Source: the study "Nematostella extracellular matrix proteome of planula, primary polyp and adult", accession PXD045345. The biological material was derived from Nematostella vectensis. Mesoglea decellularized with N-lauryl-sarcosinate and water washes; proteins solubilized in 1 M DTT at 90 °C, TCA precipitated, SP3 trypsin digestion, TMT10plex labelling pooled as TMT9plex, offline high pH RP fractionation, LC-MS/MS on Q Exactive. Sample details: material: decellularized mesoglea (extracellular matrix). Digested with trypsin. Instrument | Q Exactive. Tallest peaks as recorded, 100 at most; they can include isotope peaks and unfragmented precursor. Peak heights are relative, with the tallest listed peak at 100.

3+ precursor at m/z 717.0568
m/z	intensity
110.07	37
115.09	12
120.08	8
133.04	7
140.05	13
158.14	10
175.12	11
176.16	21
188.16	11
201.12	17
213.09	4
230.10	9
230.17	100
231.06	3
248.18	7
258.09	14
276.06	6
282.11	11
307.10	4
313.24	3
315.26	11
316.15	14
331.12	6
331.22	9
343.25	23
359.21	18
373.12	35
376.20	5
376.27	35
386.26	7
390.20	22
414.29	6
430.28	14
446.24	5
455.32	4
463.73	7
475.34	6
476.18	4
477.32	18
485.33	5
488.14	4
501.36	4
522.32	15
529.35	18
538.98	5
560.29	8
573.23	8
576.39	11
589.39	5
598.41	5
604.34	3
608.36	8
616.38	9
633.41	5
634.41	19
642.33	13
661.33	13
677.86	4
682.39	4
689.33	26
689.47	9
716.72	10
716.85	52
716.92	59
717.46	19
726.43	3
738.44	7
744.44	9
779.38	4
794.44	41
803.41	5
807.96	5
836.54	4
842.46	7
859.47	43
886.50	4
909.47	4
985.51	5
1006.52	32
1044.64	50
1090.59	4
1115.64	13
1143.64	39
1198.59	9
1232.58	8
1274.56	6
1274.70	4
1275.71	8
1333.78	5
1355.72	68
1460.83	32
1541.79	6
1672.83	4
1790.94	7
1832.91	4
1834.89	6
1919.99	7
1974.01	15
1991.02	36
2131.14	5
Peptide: (tmt)-Q(deam)SNEPK(tmt)PDWMTK(tmt) (prob. 99%)
Modifications: a TMT 6/10/11-plex tag on the N-terminus, deamidation on Q1, a TMT 6/10/11-plex tag on K6 and a TMT 6/10/11-plex tag on K12
Chemical formula: C87[13C]12H156N19[15N]3O28S
Precursor mass error: -0.4 ppm
Share of listed intensity explained: 35%
Backbone bonds with an ion: 11 of 11
Protein: Uncharacterized protein (NEMVEDRAFT_v1g233305, A7SK16)
Location: 349-360
Organism: Nematostella vectensis
Observed mass: 2148.149 Da
Order not fixed by the main ion series: none
Fragment matches: 230.17 whole tag, 1355.72 b8, 794.44 y4, 1143.64 b6, 376.27 y1, 1006.52 y6, 1460.83 y8, 689.33 b4, 359.21 b1, 477.32 y2, 1115.64 a6, 661.33 a4, 331.22 a1, 608.36 y3, 560.29 b3, 1790.94 y11, 331.12 internal-SNE, 1541.79 b9, 446.24 b2, 909.47 y5, 682.39 y7^2, 1672.83 b10